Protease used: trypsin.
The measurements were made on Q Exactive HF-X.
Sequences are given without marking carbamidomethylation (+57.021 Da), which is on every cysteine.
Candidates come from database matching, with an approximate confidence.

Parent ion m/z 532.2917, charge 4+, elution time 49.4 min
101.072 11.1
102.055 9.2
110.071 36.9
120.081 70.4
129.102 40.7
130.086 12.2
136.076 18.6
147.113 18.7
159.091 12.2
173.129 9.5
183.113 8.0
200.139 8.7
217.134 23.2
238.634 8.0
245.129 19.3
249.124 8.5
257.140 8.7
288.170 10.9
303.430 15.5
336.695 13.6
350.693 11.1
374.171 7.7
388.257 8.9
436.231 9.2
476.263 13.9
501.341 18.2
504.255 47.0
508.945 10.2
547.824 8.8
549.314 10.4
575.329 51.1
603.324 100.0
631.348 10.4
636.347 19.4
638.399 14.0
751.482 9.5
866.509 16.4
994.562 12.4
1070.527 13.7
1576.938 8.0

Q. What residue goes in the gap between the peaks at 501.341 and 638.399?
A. Peak-to-peak difference 137.058; matches histidine (H), residue mass 137.059.

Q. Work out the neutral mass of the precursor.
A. Multiplying (m/z − 1.00728) by 4 gives a neutral mass of 2125.138 Da.

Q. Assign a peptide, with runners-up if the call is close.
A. FREAVPFEGVQDLHIQIK
Conf.: very strong, 99%

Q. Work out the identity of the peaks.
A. {"y1": 147.11, "y3": 388.26, "y4": 501.34, "y5": 638.40, "y6": 751.48, "y7": 866.51, "y8": 994.56, "y12³⁺": 476.26, "b4": 504.26, "b5": 603.32, "b6²⁺": 350.69, "y1-H2O": 129.10, "y1-NH3": 130.09, "y11-H2O²⁺": 631.35, "a5": 575.33, "int. PF-CO": 217.13, "int. PF": 245.13, "int. PFE": 374.17, "Q immonium": 101.07, "E immonium": 102.06, "H immonium": 110.07, "F immonium": 120.08}
Probably co-isolated: NLYHSEAFSINFR, charge 3, m/z 533.26; its peaks: y3 436.23, y4 549.31, y5 636.35, y9 1070.53